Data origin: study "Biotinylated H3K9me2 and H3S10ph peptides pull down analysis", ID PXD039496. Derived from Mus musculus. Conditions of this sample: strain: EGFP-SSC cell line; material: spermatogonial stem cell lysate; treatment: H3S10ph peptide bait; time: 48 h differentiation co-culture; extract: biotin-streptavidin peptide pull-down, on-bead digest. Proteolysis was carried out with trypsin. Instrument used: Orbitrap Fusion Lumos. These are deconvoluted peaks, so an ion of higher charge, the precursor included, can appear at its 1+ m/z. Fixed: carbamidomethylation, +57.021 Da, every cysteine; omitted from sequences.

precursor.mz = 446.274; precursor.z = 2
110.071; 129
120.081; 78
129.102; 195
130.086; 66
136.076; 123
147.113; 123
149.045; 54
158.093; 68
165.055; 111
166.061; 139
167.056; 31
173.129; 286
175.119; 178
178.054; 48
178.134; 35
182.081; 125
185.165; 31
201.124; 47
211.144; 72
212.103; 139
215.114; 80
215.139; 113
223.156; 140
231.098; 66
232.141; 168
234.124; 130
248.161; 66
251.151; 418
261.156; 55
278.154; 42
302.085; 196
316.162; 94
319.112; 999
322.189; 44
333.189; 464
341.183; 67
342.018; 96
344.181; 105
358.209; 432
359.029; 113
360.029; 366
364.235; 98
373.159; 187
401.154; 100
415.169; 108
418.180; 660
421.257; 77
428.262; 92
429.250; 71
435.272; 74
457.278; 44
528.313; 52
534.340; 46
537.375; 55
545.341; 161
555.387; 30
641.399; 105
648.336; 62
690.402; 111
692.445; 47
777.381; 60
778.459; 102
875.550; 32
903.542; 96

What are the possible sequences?
#1 LHLAVPNK (confidence 0.99)

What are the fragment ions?
y1 +K = 147.113, y2 +N = 261.156, y3 +P = 358.209, y4 +V = 457.278, y5 +A = 528.313, y6 +L = 641.399, y7 +H = 778.459, b2 +LH = 251.151, b3 +L = 364.235, b4 +A = 435.272, b5 +V = 534.340, y1-18 = 129.102, y1-17 = 130.086, y3-17 = 341.183, a2 = 223.156, internal-HLA = 322.189, internal-HLAV = 421.257, immonium H = 110.071

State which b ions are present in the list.
b2, b3, b4 and b5.